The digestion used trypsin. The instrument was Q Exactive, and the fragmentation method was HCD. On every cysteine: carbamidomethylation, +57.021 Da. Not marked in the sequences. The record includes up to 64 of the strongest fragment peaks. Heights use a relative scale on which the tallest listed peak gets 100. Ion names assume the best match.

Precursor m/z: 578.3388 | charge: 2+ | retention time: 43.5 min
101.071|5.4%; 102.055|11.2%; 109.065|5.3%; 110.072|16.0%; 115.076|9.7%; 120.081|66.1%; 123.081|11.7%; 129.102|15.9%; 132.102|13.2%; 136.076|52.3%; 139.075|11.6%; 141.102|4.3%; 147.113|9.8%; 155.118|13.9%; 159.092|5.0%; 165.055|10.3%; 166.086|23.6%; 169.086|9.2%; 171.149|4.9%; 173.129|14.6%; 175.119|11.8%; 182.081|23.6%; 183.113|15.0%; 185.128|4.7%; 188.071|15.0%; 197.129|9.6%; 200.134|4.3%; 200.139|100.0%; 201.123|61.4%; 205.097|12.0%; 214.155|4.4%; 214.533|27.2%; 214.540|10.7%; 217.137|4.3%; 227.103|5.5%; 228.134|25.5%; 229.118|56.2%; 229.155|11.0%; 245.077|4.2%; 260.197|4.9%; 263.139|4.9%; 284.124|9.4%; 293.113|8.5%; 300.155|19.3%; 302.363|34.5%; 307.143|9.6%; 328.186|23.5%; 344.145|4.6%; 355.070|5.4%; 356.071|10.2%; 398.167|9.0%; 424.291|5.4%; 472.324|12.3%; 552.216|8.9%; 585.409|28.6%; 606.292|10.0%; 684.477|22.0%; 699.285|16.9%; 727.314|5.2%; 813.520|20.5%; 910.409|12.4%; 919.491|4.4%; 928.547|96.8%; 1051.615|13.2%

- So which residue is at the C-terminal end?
  Arginine, written R.

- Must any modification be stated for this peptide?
  No, there is none to report.

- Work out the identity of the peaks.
  * 175.119 = y1
* 472.324 = y4
* 585.409 = y5
* 684.477 = y6
* 813.520 = y7
* 928.547 = y8
* 228.134 = b2
* 200.139 = a2
* 344.145 = internal DEV
* 102.055 = immonium E

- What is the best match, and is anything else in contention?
  NIDEVIAIIR
ID confidence: 0.99
Not ruled out: none found

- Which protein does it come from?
  DNA topoisomerase 4 subunit A (parC, A0AAN5R573), residues 391 to 400.

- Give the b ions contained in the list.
  b2.

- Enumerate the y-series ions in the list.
  y1, y4, y5, y6, y7 and y8.